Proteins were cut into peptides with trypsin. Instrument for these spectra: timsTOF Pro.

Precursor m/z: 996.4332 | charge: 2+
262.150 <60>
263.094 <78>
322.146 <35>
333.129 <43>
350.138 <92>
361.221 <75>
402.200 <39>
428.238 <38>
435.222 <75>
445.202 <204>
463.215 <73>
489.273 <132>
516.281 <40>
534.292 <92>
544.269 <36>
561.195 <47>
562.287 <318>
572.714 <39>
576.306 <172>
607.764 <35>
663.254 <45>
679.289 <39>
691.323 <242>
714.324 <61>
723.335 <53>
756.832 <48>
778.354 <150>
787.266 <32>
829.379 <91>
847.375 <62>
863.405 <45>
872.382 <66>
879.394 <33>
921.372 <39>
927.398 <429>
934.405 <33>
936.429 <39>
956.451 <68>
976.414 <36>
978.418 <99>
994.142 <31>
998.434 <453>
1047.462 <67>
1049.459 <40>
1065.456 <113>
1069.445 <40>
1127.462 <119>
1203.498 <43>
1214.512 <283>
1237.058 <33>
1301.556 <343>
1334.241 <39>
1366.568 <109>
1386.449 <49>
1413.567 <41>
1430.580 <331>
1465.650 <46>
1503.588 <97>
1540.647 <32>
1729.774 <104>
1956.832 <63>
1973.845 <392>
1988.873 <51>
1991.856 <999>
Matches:
1. DFSLVESSEAGM[Oxidation]M[Oxidation]SQVSR, very strong, 99%
Elemental formula: C80H130N22O33S2
Share of listed intensity explained: 74%
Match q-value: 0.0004
Observed mass: 1990.852 Da
Interpreted peaks:
| m/z | ion |
|---|---|
| 262.150 | y2 |
| 361.221 | y3 |
| 489.273 | y4 |
| 576.306 | y5 |
| 723.335 | y6 |
| 927.398 | y8 |
| 998.434 | y9 |
| 1127.462 | y10 |
| 1214.512 | y11 |
| 607.764 | y11 2+ |
| 1301.556 | y12 |
| 1430.580 | y13 |
| 1729.774 | y16 |
| 350.138 | b3 |
| 463.215 | b4 |
| 562.287 | b5 |
| 691.323 | b6 |
| 778.354 | b7 |
| 1065.456 | b10 |
| 1503.588 | b14 |
| 863.405 | y8-CH4SO |
| 1413.567 | y13-NH3 |
| 1465.650 | y14-CH4SO |
| 756.832 | y14-NH3 2+ |
| 445.202 | b4-H2O |
| 544.269 | b5-H2O |
| 847.375 | b8-H2O |
| 976.414 | b9-H2O |
| 1047.462 | b10-H2O |
| 322.146 | a3 |
| 435.222 | a4 |
| 534.292 | a5 |
| 1991.856 | prec |